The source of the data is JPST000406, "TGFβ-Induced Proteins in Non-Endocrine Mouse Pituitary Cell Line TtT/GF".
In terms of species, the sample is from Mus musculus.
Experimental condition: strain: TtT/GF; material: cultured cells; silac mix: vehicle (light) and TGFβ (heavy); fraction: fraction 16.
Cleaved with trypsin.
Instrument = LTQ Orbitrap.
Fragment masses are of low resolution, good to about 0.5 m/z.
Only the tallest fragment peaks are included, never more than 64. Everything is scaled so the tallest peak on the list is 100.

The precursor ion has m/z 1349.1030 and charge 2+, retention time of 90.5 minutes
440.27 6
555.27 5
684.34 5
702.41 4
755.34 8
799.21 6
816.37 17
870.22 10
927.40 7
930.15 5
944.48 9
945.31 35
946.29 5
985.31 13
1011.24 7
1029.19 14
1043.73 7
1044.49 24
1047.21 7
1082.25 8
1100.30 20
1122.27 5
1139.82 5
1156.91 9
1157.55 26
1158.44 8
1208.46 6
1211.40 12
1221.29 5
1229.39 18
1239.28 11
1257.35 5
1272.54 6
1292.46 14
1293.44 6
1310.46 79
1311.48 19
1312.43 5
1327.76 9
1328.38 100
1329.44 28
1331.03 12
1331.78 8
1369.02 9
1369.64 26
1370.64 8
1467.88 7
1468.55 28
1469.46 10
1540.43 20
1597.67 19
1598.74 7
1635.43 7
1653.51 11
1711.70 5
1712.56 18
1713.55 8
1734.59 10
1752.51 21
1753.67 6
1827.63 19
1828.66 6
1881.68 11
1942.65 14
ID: APLATGEDDDDEVPDLVENFDEASK[Label:13C(6)]
Conf.: firm
Modifications: a heavy SILAC label on K25
Elemental formula: C107[13C]6H171N27O49
Monoisotopic mass: 2696.1920 Da
Error: -0.2 ppm
From protein: Transcription factor BTF3 (Btf3, Q64152)
Location: 176-200
Organism: Mus musculus
Measured neutral mass: 2696.191 Da
Ion assignments: y4 (440.27) | y5 (555.27) | y6-H2O (684.34) | y6 (702.41) | b8 (755.34) | y7 (816.37) | b9 (870.22) | y8-H2O (927.40) | y8 (945.31) | y8 iso1 (946.29) | b10 (985.31) | y18²⁺ (1029.19) | y9 (1044.49) | b11-H2O (1082.25) | b11 (1100.30) | y20²⁺ (1122.27) | y10 (1157.55) | y10 iso1 (1158.44) | y22²⁺ (1208.46) | b12-H2O (1211.40) | b12 (1229.39) | y11 (1272.54) | b13-H2O (1310.46) | b13-H2O iso1 (1311.48) | b13 (1328.38) | b13 iso1 (1329.44) | y12 (1369.64) | y12 iso1 (1370.64) | y13 (1468.55) | y13 iso1 (1469.46) | b15 (1540.43) | y14 (1597.67) | y14 iso1 (1598.74) | b16-H2O (1635.43) | b16 (1653.51) | y15 (1712.56) | y15 iso1 (1713.55) | b17-H2O (1734.59) | b17 (1752.51) | b17 iso1 (1753.67) | y16 (1827.63) | y16 iso1 (1828.66) | b18 (1881.68) | y17 (1942.65)